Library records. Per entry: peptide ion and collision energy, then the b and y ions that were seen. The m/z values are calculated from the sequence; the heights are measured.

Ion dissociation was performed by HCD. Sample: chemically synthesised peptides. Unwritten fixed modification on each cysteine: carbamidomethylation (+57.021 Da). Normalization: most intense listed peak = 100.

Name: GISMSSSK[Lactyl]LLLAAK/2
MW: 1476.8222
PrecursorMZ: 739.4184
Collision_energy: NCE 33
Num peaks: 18
147.113 28 y1
171.113 44 b2
218.150 25 y2
258.145 50 b3
289.187 42 y3
389.185 2 b4
402.271 32 y4
458.297 4 y8++
476.217 2 b5
515.355 27 y5
563.249 2 b6
628.439 24 y6
828.555 16 y7
915.587 31 y8
1002.619 46 y9
1089.651 100 y10
1220.692 18 y11
1307.724 33 y12

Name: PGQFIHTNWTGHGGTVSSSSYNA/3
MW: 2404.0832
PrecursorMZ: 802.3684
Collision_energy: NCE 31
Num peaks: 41
155.081 7 b2
204.098 100 y2
283.140 40 b3
340.679 3 b6++
367.161 15 y3
391.203 6 b7++
430.208 35 b4
448.225 6 b8++
454.193 6 y4
543.293 26 b5
591.788 1 b10++
612.268 3 y13++
620.299 1 b11++
680.352 29 b6
688.828 6 b12++
717.339 7 b13++
745.850 9 b14++
781.399 7 b7
796.374 27 b15++
812.853 1 y16++
845.908 34 b16++
863.377 1 y17++
889.424 25 b17++
895.442 5 b8
932.940 10 b18++
976.456 10 b19++
988.448 7 y19++
1019.972 26 b20++
1029.448 2 y11
1081.521 9 b9
1101.504 5 b21++
1154.522 1 y22++
1158.525 1 b22++
1166.507 1 y12
1182.569 4 b10
1239.591 5 b11
1324.576 2 y14
1376.649 7 b12
1433.671 2 b13
1591.740 1 b15
1690.808 1 b16

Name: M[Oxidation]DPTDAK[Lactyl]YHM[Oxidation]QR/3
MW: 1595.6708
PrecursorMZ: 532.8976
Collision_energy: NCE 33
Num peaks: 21
175.119 14 y1
263.070 49 b2
294.140 5 y4++
303.178 12 y2
360.122 2 b3
375.671 4 y5++
450.213 21 y3
475.729 10 y6++
511.248 27 y7++
568.761 27 y8++
587.272 46 y4
619.285 47 y9++
647.234 1 b6
667.812 100 y10++
725.325 9 y11++
750.335 41 y5
950.451 12 y6
1010.414 1 b8
1021.488 10 y7
1136.515 14 y8
1237.563 9 y9

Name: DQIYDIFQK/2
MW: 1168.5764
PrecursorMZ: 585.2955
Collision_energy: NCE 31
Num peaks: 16
147.113 13 y1
244.093 100 b2
268.166 1 y4++
275.171 15 y2
357.177 10 b3
422.240 24 y3
463.753 1 y7++
520.240 1 b4
535.324 15 y4
635.267 1 b5
650.351 15 y5
748.351 1 b6
813.414 41 y6
895.420 1 b7
926.498 25 y7
1023.478 1 b8

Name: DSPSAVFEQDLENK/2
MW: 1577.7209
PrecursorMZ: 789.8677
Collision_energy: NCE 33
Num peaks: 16
147.113 14 y1
203.066 8 b2
261.156 22 y2
390.198 11 y3
458.188 14 b5
503.282 22 y4
557.257 7 b6
618.309 12 y5
688.838 10 y12++
746.368 18 y6
875.411 35 y7
1022.479 100 y8
1121.547 56 y9
1192.584 17 y10
1279.616 23 y11
1376.669 7 y12